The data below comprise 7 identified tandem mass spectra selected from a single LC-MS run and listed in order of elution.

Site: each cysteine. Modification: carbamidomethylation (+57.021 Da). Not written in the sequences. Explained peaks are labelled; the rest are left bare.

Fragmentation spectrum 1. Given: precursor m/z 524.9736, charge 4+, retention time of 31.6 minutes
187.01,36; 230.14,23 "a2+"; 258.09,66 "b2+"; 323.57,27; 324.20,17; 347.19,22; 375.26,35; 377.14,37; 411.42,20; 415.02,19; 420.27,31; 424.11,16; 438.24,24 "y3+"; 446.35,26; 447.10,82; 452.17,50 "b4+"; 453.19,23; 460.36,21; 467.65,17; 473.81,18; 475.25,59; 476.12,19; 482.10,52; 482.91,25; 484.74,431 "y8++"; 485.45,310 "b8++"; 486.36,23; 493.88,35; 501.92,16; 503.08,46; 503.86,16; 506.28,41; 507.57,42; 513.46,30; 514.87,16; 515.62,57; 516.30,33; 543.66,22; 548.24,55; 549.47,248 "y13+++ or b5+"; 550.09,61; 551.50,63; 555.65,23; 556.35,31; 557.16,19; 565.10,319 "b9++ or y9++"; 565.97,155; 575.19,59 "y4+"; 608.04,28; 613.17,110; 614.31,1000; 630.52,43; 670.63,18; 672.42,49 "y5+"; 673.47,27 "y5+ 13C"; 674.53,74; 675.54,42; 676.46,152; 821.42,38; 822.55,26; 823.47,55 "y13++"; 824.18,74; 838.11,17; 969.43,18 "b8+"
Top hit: AWGHPCEMCPAQPHPCR(+6.02) 99%
Molecular formula: C81[13C]6H127N29O24S4 | Backbone bonds with an ion: 7 of 16

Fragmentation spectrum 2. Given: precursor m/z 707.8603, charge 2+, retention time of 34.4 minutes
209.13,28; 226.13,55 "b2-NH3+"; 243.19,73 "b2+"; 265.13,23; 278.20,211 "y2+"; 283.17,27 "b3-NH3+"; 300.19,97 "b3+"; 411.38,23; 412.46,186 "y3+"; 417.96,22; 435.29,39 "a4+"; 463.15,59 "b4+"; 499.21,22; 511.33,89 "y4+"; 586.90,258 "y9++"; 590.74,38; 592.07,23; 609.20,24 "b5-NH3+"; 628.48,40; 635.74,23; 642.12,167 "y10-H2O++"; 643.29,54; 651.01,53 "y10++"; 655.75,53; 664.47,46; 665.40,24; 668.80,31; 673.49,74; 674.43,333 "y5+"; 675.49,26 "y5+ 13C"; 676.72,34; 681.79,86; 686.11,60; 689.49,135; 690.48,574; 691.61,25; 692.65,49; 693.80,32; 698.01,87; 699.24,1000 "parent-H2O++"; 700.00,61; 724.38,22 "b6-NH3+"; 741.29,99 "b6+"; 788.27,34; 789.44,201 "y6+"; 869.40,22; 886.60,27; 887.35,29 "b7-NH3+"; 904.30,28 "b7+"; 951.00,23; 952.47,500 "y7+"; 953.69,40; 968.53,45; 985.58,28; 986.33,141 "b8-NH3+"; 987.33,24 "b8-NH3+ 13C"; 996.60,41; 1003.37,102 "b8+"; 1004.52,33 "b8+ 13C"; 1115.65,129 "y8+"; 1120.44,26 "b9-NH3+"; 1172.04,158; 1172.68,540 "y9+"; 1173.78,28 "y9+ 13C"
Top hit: NQGYYDYVK(+6.02)PR(+6.02) 99%
Molecular formula: C52[13C]12H91N17O19 | Backbone bonds with an ion: 9 of 10

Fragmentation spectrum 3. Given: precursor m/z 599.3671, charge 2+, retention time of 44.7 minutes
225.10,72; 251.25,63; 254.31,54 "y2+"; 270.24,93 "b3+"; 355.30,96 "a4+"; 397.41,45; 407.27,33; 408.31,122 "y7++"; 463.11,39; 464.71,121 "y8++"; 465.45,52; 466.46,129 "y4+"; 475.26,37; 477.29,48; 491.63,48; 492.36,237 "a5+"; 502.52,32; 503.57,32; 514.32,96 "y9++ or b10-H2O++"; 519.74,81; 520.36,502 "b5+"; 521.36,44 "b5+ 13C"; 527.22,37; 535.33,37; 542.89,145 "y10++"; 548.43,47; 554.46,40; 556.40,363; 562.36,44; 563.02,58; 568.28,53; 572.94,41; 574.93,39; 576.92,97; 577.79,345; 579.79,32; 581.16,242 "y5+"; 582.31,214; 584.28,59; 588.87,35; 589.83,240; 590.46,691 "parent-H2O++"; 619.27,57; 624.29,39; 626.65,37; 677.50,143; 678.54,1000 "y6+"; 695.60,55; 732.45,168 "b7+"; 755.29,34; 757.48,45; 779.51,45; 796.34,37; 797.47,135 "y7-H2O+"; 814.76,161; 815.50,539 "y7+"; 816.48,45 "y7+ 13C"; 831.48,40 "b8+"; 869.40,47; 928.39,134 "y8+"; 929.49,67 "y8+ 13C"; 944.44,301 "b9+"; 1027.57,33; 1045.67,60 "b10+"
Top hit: LGVLHPDVITK(+6.02) 99%
Molecular formula: C49[13C]6H94N14O15 | Backbone bonds with an ion: 9 of 10

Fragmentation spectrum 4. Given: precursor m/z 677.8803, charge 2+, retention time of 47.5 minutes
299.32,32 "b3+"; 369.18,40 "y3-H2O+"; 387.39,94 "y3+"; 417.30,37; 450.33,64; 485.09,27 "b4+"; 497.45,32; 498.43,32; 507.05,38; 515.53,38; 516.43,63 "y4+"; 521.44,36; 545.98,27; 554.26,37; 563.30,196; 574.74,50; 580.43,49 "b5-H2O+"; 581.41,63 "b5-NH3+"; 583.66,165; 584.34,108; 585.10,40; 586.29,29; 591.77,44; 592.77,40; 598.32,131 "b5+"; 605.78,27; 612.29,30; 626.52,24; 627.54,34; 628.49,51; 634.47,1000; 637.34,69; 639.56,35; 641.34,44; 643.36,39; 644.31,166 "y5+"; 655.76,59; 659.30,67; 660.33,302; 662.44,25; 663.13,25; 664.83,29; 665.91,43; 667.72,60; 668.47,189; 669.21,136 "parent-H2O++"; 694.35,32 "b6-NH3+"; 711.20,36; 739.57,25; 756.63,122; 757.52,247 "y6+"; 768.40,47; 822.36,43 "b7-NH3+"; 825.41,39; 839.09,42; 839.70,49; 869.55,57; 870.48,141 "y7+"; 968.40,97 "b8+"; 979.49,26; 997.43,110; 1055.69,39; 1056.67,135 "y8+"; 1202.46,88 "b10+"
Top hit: VAQWLIQEPHK(+6.02) 99%
Molecular formula: C57[13C]6H97N17O16 | Backbone bonds with an ion: 7 of 10

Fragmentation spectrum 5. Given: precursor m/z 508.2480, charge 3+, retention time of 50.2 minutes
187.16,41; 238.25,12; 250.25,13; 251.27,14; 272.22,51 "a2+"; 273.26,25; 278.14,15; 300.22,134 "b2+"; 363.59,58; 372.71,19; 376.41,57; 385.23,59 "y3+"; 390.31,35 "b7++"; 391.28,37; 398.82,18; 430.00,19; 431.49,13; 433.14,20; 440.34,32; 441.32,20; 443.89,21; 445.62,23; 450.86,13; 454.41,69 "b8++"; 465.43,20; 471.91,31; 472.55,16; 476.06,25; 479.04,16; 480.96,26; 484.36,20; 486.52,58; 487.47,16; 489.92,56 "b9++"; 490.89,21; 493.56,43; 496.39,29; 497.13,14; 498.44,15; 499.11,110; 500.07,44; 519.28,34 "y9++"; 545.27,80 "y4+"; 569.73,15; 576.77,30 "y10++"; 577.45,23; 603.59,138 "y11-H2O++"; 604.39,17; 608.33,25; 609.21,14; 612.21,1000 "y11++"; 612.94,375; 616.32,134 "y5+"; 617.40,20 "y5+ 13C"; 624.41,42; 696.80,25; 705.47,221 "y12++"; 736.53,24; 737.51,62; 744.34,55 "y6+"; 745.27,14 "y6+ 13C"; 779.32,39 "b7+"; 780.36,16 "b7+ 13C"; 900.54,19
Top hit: LWADHGVQACFGR(+6.02) 99%
Molecular formula: C61[13C]6H97N21O18S | Backbone bonds with an ion: 8 of 12

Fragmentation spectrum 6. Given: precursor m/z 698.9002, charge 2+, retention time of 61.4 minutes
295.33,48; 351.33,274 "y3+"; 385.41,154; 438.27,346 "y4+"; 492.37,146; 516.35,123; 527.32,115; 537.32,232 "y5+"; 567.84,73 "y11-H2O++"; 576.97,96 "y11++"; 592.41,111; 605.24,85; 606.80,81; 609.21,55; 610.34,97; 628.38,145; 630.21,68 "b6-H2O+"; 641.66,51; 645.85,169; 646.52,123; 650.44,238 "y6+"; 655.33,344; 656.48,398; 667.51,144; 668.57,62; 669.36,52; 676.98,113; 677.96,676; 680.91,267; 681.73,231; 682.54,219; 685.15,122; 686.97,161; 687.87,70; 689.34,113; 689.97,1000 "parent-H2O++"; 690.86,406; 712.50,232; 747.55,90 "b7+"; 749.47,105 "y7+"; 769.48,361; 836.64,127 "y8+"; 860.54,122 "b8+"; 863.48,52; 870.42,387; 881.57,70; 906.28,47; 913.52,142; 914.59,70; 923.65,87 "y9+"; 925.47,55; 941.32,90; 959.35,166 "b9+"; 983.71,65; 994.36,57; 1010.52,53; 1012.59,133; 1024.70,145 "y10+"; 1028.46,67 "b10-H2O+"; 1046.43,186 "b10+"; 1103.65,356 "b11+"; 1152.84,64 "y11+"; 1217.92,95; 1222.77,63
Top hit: MLQTSSVLVSGLR(+6.02) 99%
Molecular formula: C53[13C]6H107N17O19S | Backbone bonds with an ion: 10 of 12

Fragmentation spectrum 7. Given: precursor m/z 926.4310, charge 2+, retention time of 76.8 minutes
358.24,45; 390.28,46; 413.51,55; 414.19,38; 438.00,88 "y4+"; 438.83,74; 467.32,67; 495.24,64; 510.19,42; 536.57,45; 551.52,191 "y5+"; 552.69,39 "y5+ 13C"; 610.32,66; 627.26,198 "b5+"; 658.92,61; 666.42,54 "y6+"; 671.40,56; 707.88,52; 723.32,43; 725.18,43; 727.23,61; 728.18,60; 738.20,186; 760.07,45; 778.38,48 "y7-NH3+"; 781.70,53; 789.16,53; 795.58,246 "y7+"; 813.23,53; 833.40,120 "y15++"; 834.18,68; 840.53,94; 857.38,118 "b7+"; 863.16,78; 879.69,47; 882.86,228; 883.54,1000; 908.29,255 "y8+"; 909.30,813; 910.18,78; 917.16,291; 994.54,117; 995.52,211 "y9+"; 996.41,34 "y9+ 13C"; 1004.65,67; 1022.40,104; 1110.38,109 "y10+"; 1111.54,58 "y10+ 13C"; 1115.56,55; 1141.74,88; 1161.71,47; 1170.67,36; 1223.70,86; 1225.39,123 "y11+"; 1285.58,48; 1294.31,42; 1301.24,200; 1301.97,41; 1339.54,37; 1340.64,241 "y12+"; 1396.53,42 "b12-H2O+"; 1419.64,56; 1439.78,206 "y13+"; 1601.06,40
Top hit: WPEVDDDSIEDLGEVK(+6.02) 99%
Molecular formula: C74[13C]6H120N18O32 | Backbone bonds with an ion: 11 of 15

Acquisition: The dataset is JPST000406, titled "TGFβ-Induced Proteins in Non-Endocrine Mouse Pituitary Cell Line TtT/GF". Source organism: Mus musculus. Conditions of this sample: strain: TtT/GF; material: cultured cells; silac mix: vehicle (light) and TGFβ (heavy); fraction: fraction 16. Peptides were produced with trypsin as the protease. Note that the instrument was LTQ Orbitrap. Fragment m/z values are accurate only to about 0.5.